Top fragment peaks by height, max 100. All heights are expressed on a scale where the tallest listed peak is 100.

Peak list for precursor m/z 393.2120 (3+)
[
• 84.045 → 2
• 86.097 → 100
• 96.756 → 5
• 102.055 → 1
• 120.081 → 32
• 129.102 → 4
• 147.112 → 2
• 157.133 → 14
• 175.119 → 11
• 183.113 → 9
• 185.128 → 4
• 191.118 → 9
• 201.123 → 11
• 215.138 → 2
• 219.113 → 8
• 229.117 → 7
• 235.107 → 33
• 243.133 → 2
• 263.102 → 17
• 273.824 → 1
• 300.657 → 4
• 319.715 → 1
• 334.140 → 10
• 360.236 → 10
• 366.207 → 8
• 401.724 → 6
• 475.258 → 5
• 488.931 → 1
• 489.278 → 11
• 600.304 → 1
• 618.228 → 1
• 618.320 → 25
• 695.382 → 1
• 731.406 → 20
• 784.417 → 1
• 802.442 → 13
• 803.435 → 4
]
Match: IDFAIEEGKR - almost certain, 99%
PTMs: none
Molecular formula: C52H84N14O17
Calculated monoisotopic mass: 1176.6139 Da
Precursor mass error: +0.2 ppm
Intensity explained: 92%
Bonds covered: 7 of 9
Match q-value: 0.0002
Protein: Pyruvate kinase (TRIADDRAFT_35480, B3RNS0)
Measured neutral mass: 1176.614 Da
Residues the ladder does not order: I1-D2, G8-K9
Ions assigned: 86.097 is imm. L/I; 235.107 is internal-DF-CO; 120.081 is imm. F; 618.320 is y5; 731.406 is y6; 263.102 is internal-DF; 157.133 is internal-AI-CO; 802.442 is y7; 201.123 is a2; 175.119 is y1; 489.278 is y4; 334.140 is internal-DFA; 360.236 is y3; 191.118 is internal-FA-CO; 366.207 is y6^2; 219.113 is internal-FA; 229.117 is b2; 401.724 is y7^2; 475.258 is y8^2; 185.128 is internal-AI; 300.657 is y5-H2O^2; 215.138 is internal-IE-CO; 84.045 is imm. E-H2O; 243.133 is internal-IE; 600.304 is y5-H2O; 102.055 is imm. E

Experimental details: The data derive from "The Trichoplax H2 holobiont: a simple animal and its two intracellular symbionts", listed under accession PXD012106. Source species: Trichoplax sp. H2. The sample: material: whole animals. The digestion used trypsin. The measurements used Q Exactive as the mass spectrometer and HCD for fragmentation.